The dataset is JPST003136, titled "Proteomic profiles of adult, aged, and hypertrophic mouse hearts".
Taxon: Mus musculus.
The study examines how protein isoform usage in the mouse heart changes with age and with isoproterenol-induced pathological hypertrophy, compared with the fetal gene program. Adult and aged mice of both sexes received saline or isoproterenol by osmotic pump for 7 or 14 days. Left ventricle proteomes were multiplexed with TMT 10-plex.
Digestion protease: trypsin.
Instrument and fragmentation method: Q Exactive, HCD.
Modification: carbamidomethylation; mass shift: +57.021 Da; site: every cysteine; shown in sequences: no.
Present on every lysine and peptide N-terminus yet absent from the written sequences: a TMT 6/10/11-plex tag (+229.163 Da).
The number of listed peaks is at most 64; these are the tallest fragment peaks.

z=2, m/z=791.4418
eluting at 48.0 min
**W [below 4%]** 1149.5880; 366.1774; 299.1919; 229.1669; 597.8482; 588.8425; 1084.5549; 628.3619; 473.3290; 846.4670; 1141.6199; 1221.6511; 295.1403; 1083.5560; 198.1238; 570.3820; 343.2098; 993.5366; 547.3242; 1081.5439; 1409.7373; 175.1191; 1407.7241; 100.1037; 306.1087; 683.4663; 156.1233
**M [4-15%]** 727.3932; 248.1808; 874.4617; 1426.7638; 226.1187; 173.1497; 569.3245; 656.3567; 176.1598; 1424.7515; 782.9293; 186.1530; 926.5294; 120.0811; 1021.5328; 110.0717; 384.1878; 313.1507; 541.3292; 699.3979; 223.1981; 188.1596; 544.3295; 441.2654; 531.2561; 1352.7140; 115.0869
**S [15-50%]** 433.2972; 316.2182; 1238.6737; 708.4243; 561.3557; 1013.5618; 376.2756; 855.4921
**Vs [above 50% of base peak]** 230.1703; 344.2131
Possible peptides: {"NPQSAFFQGK": "99%"}
PTMs: only the fixed ones
Elemental formula: C67[13C]8H114N16[15N]2O19
Precursor error: -1.7 ppm
Intensity explained: 78%
Specificity: one end was not made by the enzyme
Annotation:
mz,ion
376.2756,y1
433.2972,y2
561.3557,y3
708.4243,y4
855.4921,y5
926.5294,y6
1013.5618,y7
1141.6199,y8
1238.6737,y9
344.2131,b1
441.2654,b2
569.3245,b3
656.3567,b4
727.3932,b5
874.4617,b6
1021.5328,b7
1149.5880,b8
544.3295,y3-NH3
1221.6511,y9-NH3
316.2182,a1
541.3292,a3
628.3619,a4
699.3979,a5
846.4670,a6
993.5366,a7
782.9293,prec-NH3^2+
198.1238,PQ-CO internal
226.1187,PQ internal
295.1403,PQS-H2O internal
313.1507,PQS internal
384.1878,PQSA internal
531.2561,PQSAF internal
120.0811,imm. F
230.1703,tag ion